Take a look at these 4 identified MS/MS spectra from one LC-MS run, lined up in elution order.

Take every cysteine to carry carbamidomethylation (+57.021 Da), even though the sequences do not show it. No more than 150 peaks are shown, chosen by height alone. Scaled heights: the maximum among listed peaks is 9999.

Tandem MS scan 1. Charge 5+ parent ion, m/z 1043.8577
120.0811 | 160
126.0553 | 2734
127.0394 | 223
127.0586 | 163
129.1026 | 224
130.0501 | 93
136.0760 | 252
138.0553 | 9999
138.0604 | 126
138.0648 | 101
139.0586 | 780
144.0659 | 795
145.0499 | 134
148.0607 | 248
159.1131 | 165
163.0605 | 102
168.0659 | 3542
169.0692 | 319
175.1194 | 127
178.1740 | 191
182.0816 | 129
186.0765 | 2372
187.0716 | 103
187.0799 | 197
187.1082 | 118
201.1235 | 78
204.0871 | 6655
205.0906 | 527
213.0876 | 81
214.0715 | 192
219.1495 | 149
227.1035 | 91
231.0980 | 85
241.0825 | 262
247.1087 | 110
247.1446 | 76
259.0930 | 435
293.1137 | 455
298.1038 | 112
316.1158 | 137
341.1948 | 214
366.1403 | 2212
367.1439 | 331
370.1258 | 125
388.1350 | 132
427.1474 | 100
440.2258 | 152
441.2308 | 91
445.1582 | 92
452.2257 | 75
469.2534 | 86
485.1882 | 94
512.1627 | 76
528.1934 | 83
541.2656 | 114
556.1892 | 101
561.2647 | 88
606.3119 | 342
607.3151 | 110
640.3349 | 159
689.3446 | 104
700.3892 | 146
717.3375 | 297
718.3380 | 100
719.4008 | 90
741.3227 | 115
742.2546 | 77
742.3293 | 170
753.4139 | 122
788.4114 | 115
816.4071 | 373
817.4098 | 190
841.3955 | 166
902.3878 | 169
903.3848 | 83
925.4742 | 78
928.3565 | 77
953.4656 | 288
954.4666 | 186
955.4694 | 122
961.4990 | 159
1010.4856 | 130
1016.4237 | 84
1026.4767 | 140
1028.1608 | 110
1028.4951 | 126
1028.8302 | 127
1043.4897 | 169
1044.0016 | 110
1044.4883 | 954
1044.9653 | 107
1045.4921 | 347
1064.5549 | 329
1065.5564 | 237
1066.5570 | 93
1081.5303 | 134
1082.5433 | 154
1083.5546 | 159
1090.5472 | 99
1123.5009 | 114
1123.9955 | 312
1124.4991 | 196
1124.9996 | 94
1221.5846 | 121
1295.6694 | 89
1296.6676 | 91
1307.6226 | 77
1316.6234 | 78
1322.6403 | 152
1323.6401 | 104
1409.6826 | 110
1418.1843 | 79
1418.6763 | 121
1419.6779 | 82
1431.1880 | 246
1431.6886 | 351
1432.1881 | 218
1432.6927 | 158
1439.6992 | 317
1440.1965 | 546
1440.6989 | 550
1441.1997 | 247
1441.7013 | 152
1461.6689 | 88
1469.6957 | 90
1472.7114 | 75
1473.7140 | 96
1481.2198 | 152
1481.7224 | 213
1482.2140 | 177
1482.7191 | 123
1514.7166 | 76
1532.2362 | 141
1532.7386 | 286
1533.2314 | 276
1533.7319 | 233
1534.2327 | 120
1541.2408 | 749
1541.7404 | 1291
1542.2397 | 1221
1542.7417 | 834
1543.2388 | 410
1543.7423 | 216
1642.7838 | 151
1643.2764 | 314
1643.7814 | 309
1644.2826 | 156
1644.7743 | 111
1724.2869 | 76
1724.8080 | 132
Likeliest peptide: VFFGEHVHGATINFTMENQIHQHGK with an N-glycan of about 2337 Da, composition not settled (prob. 0.90)
Fragment matches:
- 341.1948: y3
- 606.3119: y5
- 961.4990: y8
- 1221.5846: y10
- 1322.6403: y11
- 717.3375: b6
- 816.4071: b7
- 953.4656: b8
- 1010.4856: b9
- 1081.5303: b10
- 541.2656: b10 2+
- 129.1026: y1-H2O
- 187.1082: y2-NH3
- 219.1495: a2
- 689.3446: a6
- 788.4114: a7
- 925.4742: a8
- 138.0553: ox HexNAc fragment
- 144.0659: ox HexNAc fragment
- 168.0659: ox HexNAc-2H2O
- 186.0765: ox HexNAc-H2O
- 204.0871: ox HexNAc
- 366.1403: ox HexHexNAc
- 1439.6992: Y0 2+
- 1541.2408: Y1 2+
- 1642.7838: Y2 2+
- 187.0716: int. GE
- 120.0811: imm F
- 139.0586: ox HexNAc fragment isotope
- 169.0692: ox HexNAc-2H2O isotope
- 187.0799: ox HexNAc-H2O isotope
- 205.0906: ox HexNAc isotope
- 367.1439: ox HexHexNAc isotope
- 607.3151: y5 isotope
- 718.3380: b6 isotope
- 817.4098: b7 isotope
- 954.4666: b8 isotope
- 955.4694: b8 2nd isotope
- 1323.6401: y11 isotope
- 1440.1965: Y0 2+ isotope
- 1440.6989: Y0 2+ 2nd isotope
- 1441.1997: Y0 2+ 3rd isotope
- 1541.7404: Y1 2+ isotope
- 1542.2397: Y1 2+ 2nd isotope
- 1542.7417: Y1 2+ 3rd isotope
- 1643.2764: Y2 2+ isotope
- 1643.7814: Y2 2+ 2nd isotope
- 1644.2826: Y2 2+ 3rd isotope

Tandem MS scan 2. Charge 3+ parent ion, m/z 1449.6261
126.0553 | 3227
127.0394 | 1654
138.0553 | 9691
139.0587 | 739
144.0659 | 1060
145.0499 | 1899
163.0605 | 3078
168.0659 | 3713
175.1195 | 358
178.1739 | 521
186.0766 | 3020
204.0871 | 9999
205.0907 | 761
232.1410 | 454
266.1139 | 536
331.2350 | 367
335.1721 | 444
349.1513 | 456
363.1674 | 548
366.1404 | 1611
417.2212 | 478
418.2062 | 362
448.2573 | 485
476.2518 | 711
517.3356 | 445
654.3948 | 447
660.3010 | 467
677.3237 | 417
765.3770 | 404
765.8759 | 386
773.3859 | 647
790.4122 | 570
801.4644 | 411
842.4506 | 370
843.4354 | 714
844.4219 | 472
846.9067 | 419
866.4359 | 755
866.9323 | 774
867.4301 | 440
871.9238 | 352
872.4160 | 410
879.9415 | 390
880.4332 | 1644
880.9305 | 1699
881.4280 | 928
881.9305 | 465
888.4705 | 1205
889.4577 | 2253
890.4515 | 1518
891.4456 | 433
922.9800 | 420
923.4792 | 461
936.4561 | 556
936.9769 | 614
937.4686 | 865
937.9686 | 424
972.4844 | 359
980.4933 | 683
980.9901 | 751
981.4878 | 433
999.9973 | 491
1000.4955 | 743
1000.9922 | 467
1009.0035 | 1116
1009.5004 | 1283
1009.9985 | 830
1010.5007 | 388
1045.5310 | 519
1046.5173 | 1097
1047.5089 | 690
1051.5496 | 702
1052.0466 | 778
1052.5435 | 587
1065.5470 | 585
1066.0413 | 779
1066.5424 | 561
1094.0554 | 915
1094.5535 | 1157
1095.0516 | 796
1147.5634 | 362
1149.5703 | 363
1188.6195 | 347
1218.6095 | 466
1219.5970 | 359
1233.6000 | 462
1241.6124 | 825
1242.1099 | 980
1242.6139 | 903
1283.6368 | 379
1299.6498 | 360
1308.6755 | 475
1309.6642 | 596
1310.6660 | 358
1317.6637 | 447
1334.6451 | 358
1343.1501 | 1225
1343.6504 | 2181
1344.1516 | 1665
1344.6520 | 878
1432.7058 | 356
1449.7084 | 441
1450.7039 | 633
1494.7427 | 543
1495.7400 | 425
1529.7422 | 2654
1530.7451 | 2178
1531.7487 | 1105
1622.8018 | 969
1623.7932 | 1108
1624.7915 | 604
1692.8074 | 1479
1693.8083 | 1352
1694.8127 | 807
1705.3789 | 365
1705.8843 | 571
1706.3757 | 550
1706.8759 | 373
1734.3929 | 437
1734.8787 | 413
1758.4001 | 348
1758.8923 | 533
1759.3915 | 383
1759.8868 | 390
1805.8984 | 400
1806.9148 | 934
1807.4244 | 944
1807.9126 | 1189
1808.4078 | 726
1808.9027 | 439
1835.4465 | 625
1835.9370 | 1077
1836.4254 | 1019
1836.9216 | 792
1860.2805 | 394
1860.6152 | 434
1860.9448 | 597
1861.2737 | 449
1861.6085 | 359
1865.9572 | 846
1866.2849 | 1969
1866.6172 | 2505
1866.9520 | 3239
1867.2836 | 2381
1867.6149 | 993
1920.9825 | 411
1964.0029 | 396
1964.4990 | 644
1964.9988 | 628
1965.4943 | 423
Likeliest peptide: AN[Glycan:HexNAc2Hex9]YSLQIYPDESHYFHSVALK (prob. 0.90)
Monoisotopic mass: 4345.8306 Da | Error: +5.9 ppm | Intensity explained: 39% | Backbone bonds with an ion: 10 of 20 | Source protein: A-type potassium channel modulatory protein DPP6 (Dpp6, Q9Z218) | Protein positions: 751-771
Fragment matches:
- 331.2350: y3
- 517.3356: y5
- 654.3948: y6
- 801.4644: y7
- 1188.6195: y10
- 1317.6637: y11
- 1529.7422: y13
- 765.3770: y13 2+
- 1692.8074: y14
- 846.9067: y14 2+
- 1805.8984: y15
- 349.1513: b3
- 677.3237: b6
- 790.4122: b7
- 1299.6498: y11-H2O
- 660.3010: b6-NH3
- 773.3859: b7-NH3
- 936.4561: b8-NH3
- 138.0553: ox HexNAc fragment
- 144.0659: ox HexNAc fragment
- 168.0659: ox HexNAc-2H2O
- 186.0766: ox HexNAc-H2O
- 204.0871: ox HexNAc
- 366.1404: ox HexHexNAc
- 1241.6124: Y0 2+
- 1343.1501: Y1 2+
- 139.0587: ox HexNAc fragment isotope
- 205.0907: ox HexNAc isotope
- 765.8759: y13 2+ isotope
- 1242.1099: Y0 2+ isotope
- 1242.6139: Y0 2+ 2nd isotope
- 1343.6504: Y1 2+ isotope
- 1344.1516: Y1 2+ 2nd isotope
- 1344.6520: Y1 2+ 3rd isotope
- 1530.7451: y13 isotope
- 1531.7487: y13 2nd isotope
- 1693.8083: y14 isotope
- 1694.8127: y14 2nd isotope

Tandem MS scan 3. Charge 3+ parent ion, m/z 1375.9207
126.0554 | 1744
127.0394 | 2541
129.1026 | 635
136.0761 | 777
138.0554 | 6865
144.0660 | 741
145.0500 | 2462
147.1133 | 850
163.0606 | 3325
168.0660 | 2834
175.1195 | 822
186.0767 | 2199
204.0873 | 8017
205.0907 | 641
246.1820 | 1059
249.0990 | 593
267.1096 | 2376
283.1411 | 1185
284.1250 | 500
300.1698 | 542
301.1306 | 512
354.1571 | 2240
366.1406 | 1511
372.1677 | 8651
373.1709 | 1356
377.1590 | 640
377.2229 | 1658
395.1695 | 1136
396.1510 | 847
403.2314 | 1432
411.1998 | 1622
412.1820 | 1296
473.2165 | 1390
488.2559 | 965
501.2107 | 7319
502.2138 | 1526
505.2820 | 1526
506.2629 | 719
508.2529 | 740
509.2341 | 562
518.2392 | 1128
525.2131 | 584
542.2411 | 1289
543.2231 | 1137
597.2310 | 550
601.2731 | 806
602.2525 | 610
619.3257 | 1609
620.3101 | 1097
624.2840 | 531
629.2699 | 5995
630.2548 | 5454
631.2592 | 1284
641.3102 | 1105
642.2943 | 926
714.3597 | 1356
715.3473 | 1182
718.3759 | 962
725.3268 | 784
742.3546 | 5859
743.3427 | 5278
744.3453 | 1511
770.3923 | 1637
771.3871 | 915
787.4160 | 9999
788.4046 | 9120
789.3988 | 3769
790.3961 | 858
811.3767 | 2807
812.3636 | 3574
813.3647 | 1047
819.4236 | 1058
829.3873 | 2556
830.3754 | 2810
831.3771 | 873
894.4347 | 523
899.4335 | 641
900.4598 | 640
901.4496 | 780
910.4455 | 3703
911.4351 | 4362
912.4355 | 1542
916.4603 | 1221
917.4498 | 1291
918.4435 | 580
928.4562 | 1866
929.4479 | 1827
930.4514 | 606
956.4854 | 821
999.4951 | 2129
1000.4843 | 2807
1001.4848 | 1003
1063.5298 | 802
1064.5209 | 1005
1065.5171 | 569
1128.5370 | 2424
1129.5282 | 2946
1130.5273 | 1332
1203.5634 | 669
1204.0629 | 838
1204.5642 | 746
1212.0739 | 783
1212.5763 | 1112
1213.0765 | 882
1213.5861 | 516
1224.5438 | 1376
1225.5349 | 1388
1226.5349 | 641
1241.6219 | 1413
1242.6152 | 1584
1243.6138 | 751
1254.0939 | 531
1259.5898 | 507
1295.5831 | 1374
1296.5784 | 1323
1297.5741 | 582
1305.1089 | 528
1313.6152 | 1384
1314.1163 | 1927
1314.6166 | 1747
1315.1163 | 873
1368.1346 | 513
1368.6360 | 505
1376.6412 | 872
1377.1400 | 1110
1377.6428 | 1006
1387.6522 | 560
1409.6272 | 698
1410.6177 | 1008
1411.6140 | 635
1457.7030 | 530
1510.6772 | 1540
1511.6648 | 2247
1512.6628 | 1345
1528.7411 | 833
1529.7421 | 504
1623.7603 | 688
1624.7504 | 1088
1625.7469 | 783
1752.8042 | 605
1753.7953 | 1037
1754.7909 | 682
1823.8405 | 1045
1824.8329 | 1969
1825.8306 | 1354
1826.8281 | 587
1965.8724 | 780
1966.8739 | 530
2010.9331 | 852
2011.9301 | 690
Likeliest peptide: GNYDFVEAMIVNNHTSLDVER plus an N-glycan near 1703 Da; its composition is open (prob. 0.90)
Fragment matches:
- 175.1195: y1
- 403.2314: y3
- 718.3759: y6
- 819.4236: y7
- 956.4854: y8
- 597.2310: b5
- 138.0554: ox HexNAc fragment
- 144.0660: ox HexNAc fragment
- 168.0660: ox HexNAc-2H2O
- 186.0767: ox HexNAc-H2O
- 204.0873: ox HexNAc
- 366.1406: ox HexHexNAc
- 1212.0739: Y0 2+
- 1313.6152: Y1 2+
- 136.0761: imm Y
- 205.0907: ox HexNAc isotope
- 1212.5763: Y0 2+ isotope
- 1213.0765: Y0 2+ 2nd isotope
- 1213.5861: Y0 2+ 3rd isotope
- 1314.1163: Y1 2+ isotope
- 1314.6166: Y1 2+ 2nd isotope
- 1315.1163: Y1 2+ 3rd isotope

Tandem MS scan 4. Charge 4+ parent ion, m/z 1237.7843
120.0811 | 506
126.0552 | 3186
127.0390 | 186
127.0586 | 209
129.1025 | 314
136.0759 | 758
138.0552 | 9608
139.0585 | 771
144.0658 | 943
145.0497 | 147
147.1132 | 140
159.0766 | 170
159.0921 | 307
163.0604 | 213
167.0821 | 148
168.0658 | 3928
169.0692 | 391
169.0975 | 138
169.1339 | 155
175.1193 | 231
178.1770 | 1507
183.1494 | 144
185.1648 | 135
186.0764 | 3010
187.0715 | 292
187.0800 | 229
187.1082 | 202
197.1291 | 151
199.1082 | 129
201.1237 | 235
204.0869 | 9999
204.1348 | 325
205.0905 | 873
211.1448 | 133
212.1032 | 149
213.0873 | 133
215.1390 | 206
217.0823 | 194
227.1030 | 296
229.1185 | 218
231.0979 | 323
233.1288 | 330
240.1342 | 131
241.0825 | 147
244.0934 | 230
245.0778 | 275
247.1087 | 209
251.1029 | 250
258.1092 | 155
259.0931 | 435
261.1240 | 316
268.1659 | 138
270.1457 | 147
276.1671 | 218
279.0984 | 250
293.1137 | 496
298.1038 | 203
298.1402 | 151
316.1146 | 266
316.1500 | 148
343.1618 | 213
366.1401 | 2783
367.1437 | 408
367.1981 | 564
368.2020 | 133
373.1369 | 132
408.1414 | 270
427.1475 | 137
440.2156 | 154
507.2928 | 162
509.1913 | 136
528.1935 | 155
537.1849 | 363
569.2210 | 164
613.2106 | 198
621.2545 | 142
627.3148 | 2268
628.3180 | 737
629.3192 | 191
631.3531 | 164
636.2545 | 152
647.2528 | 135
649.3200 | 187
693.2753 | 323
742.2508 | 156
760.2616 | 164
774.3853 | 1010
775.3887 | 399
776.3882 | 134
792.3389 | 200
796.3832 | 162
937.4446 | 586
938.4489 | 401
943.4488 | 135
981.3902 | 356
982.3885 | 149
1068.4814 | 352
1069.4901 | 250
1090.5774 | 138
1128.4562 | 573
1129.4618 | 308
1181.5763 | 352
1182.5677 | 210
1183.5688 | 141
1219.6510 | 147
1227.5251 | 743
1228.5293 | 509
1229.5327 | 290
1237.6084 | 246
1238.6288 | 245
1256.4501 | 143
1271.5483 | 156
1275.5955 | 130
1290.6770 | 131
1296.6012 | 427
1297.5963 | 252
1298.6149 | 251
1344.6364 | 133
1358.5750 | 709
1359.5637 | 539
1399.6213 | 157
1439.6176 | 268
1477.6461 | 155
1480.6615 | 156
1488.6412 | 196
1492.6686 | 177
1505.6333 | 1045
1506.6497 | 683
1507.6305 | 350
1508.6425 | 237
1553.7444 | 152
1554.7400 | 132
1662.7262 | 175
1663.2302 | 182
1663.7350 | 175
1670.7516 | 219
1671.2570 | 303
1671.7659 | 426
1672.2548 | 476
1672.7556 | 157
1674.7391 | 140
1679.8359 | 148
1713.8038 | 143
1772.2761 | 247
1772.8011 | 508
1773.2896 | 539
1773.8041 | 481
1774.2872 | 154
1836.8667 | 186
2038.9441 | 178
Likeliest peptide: DEDAENLGHFVMFPANGSIDLMYFPYYGK plus an N-glycan near 1607 Da; its composition is open, taking the precursor as the M+1 isotope peak (prob. 0.90)
Fragment matches:
- 147.1132: y1
- 204.1348: y2
- 367.1981: y3
- 627.3148: y5
- 774.3853: y6
- 937.4446: y7
- 1068.4814: y8
- 1181.5763: y9
- 1296.6012: y10
- 1553.7444: y13
- 245.0778: b2
- 981.3902: b9
- 1128.4562: b10
- 1227.5251: b11
- 1358.5750: b12
- 1505.6333: b13
- 129.1025: y1-H2O
- 187.1082: y2-NH3
- 217.0823: a2
- 1477.6461: a13
- 138.0552: ox HexNAc fragment
- 144.0658: ox HexNAc fragment
- 168.0658: ox HexNAc-2H2O
- 186.0764: ox HexNAc-H2O
- 204.0869: ox HexNAc
- 366.1401: ox HexHexNAc
- 528.1935: ox Hex2HexNAc
- 1670.7516: Y0 2+
- 1772.2761: Y1 2+
- 159.0766: int. DA-CO
- 169.0975: int. PA
- 187.0715: int. DA
- 201.1237: int. SI
- 229.1185: int. ID
- 233.1288: int. PY-CO
- 244.0934: int. EN
- 261.1240: int. PY
- 298.1038: int. EDA-H2O
- 298.1402: int. SID-H2O
- 316.1146: int. EDA
- 316.1500: int. SID
- 120.0811: imm F
- 136.0759: imm Y
- 139.0585: ox HexNAc fragment isotope
- 169.0692: ox HexNAc-2H2O isotope
- 187.0800: ox HexNAc-H2O isotope
- 205.0905: ox HexNAc isotope
- 367.1437: ox HexHexNAc isotope
- 368.2020: y3 isotope
- 628.3180: y5 isotope
- 629.3192: y5 2nd isotope
- 775.3887: y6 isotope
- 776.3882: y6 2nd isotope
- 938.4489: y7 isotope
- 982.3885: b9 isotope
- 1069.4901: y8 isotope
- 1129.4618: b10 isotope
- 1228.5293: b11 isotope
- 1229.5327: b11 2nd isotope
- 1297.5963: y10 isotope
- 1506.6497: b13 isotope
- 1554.7400: y13 isotope
- 1671.2570: Y0 2+ isotope
- 1671.7659: Y0 2+ 2nd isotope
- 1672.2548: Y0 2+ 3rd isotope

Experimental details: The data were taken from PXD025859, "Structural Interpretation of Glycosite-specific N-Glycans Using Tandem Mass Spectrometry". Experimental condition: organism: Mus musculus; material: brain; treatment: sialidase. Cleavage enzyme: trypsin. Run on Orbitrap Fusion Lumos, fragmented with HCD.